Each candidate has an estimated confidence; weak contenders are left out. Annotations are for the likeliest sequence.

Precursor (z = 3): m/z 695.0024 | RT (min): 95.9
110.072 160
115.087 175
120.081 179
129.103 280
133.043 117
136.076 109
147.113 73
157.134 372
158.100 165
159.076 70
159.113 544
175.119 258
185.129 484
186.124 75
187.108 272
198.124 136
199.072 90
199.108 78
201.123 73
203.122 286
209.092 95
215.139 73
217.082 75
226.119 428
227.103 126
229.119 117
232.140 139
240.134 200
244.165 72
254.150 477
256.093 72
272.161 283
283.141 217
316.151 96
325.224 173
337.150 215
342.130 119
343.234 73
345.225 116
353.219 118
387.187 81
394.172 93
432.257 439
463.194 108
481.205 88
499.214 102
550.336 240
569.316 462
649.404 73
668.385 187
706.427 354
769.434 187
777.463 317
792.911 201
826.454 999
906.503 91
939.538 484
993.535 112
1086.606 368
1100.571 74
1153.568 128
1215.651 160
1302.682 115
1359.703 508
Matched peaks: {"C(cam) immonium": 133.043, "Y immonium": 136.076, "y1": 175.119, "a2": 203.122, "y4": 550.336, "y5": 649.404, "y6": 706.427, "y7": 777.463, "y8": 906.503, "y9": 993.535, "y10": 1153.568}
Proposed peptides:
1) MVPEDGSLTC[+57.0215]SEAGVYVLR, probability 90%
PTMs: carbamidomethylation on C10; Elemental formula: C88H143N23O31S2; Calculated monoisotopic mass: 2081.9762 Da; Mass error: +4.4 ppm; Matched intensity: 16%; Cleavages seen: 8 of 18; Organism: Mus musculus; Observed mass: 2081.985 Da; Termini: one end was not made by the enzyme; Stretches of unproven order: M1-T9, Y16-L18

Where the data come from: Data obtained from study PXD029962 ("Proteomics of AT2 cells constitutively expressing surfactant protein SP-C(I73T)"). Sample species: Mus musculus. Sample details: strain: C57BL/6J; material: isolated lung alveolar type 2 cells; genotype: wild type (WT/CreERT). The proteins were cleaved with trypsin. Setup: Q Exactive HF, HCD.